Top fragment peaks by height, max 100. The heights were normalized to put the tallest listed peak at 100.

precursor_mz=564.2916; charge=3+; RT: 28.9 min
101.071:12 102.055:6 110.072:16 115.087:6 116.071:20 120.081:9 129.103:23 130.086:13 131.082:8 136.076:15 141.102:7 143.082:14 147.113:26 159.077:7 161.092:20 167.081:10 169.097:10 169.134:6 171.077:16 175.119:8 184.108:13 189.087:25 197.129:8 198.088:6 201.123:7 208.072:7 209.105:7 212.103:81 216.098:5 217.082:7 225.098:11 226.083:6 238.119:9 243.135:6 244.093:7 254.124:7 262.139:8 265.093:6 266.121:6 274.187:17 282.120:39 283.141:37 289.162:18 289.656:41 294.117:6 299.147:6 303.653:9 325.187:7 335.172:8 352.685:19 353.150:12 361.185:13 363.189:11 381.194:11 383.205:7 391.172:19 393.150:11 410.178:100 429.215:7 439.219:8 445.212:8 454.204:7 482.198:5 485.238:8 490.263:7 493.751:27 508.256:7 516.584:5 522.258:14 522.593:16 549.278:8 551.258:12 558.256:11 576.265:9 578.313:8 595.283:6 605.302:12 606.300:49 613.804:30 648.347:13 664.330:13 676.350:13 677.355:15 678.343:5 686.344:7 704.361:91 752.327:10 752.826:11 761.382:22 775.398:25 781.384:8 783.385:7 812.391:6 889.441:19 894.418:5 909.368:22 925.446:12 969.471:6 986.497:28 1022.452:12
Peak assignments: {"147.11": "y1", "439.22": "y3", "704.36": "y6", "352.69": "y6++", "775.40": "y7", "889.44": "y8", "986.50": "y9", "493.75": "y9++", "282.12": "b2", "410.18": "b3", "606.30": "b5", "303.65": "b5++", "129.10": "y1-H2O", "130.09": "y1-NH3", "485.24": "y9-NH3++", "393.15": "b3-NH3", "283.14": "internal PNA", "325.19": "internal QPV", "429.22": "internal PPAY", "558.26": "internal PPAYE", "101.07": "imm. Q", "102.06": "imm. E", "110.07": "imm. H", "136.08": "imm. Y"}
Rank 1: [+57.0215]-SHQPVVPNAPPAYEK
Assignment confidence: low, 55%
Other possibilities: SH[+57.0215]QPVVPNAPPAYEK - very low, 20%
These differ only in where the modification sits.

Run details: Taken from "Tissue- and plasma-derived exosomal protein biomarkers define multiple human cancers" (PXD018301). Species in the dataset: Homo sapiens and Mus musculus. Protease for the digest: trypsin. MS/MS fragmentation: HCD.